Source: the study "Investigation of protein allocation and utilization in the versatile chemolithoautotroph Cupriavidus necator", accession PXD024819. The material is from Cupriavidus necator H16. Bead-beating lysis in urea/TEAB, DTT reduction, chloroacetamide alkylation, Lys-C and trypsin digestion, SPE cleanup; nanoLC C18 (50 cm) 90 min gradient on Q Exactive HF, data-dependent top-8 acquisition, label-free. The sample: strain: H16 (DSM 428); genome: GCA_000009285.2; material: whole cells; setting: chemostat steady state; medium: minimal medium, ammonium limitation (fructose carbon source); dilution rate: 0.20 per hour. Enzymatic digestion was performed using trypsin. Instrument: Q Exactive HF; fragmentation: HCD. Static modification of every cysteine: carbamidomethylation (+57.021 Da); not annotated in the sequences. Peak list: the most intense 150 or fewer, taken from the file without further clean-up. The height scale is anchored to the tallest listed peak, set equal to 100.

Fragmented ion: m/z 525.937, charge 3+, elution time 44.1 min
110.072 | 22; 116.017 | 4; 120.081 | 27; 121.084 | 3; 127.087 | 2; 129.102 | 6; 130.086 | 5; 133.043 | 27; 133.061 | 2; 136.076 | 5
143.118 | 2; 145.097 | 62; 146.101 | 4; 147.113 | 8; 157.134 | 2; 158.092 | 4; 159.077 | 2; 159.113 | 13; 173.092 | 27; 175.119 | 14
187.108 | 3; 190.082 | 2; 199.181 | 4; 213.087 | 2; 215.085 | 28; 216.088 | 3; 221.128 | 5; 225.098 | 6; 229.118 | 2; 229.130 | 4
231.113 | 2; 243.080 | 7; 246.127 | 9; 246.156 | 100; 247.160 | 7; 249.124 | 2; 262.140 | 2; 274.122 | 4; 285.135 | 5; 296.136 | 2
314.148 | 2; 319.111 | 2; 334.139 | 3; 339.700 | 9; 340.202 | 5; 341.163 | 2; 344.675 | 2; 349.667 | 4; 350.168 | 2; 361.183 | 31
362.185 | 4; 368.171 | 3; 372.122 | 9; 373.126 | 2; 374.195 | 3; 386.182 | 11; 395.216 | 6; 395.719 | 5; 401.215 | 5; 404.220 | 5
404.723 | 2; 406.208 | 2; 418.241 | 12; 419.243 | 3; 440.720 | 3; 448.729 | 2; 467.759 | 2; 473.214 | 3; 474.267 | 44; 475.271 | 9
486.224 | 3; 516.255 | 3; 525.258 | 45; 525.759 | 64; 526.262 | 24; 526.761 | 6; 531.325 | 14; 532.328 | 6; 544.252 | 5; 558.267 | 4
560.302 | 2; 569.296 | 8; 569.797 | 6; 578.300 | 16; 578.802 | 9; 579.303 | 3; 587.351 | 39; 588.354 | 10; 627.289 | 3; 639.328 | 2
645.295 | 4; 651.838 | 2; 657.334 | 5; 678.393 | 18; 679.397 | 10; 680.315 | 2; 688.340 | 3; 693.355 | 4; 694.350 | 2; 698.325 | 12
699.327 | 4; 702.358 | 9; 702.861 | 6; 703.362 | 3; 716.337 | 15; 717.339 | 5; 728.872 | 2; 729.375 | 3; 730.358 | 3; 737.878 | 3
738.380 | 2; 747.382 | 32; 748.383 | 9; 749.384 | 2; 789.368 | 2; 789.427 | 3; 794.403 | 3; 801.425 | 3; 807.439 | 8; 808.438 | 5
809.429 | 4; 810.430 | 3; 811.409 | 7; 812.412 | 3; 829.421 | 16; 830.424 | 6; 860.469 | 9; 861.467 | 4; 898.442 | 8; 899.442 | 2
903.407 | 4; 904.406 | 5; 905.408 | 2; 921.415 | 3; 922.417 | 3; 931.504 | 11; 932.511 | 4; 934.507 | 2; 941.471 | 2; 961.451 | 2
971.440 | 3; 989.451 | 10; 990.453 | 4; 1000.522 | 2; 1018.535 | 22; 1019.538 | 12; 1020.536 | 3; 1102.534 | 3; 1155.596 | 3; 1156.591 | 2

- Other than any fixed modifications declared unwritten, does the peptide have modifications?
  Negative.

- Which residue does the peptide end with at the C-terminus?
  Arginine, written R.

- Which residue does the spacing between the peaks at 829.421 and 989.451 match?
  Here the gap is 160.030, a match for cysteine (C) with carbamidomethylation with its residue mass of 160.031.

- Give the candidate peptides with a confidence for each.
  TATFHSALCLLDAR
Match probability: 99%

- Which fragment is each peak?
  175.119 y1, 246.156 y2, 361.183 y3, 474.267 y4, 587.351 y5, 747.382 y6, 374.195 y6 2+, 860.469 y7, 931.504 y8, 1018.535 y9, 1155.596 y10, 578.300 y10 2+, 651.838 y11 2+, 702.358 y12 2+, 737.878 y13 2+, 173.092 b2, 558.267 b5, 645.295 b6, 716.337 b7, 829.421 b8, 989.451 b9, 1102.534 b10, 158.092 y1-NH3, 229.130 y2-NH3, 729.375 y6-H2O, 730.358 y6-NH3, 1000.522 y9-H2O, 569.296 y10-H2O 2+, 693.355 y12-H2O 2+, 728.872 y13-H2O 2+, 627.289 b6-H2O, 314.148 b6-H2O 2+, 698.325 b7-H2O, 349.667 b7-H2O 2+, 811.409 b8-H2O, 406.208 b8-H2O 2+, 971.440 b9-H2O, 486.224 b9-H2O 2+, 145.097 a2, 688.340 a7, 801.425 a8, 961.451 a9, 159.077 internal-SA, 221.128 internal-TF-CO, 225.098 internal-HS, 229.118 internal-LD, 231.113 internal-TF-H2O, 246.127 internal-LC-CO, 249.124 internal-TF, 274.122 internal-LC, 285.135 internal-FH, 296.136 internal-HSA, 368.171 internal-TFH-H2O, 386.182 internal-TFH, 473.214 internal-TFHS, 110.072 immonium H, 120.081 immonium F, 133.043 immonium C(cam), 121.084 immonium F M+1, 146.101 a2 M+1, 247.160 y2 M+1, 350.168 b7-H2O 2+ M+1, 362.185 y3 M+1, 475.271 y4 M+1, 569.797 y10-H2O 2+ M+1, 578.802 y10 2+ M+1, 579.303 y10 2+ M+2, 588.354 y5 M+1, 699.327 b7-H2O M+1, 702.861 y12 2+ M+1, 703.362 y12 2+ M+2, 717.339 b7 M+1, 738.380 y13 2+ M+1, 748.383 y6 M+1, 749.384 y6 M+2, 812.412 b8-H2O M+1, 830.424 b8 M+1, 861.467 y7 M+1, 932.511 y8 M+1, 990.453 b9 M+1, 1019.538 y9 M+1, 1020.536 y9 M+2, 1156.591 y10 M+1

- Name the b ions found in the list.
  b2, b5, b6, b7, b8, b9 and b10.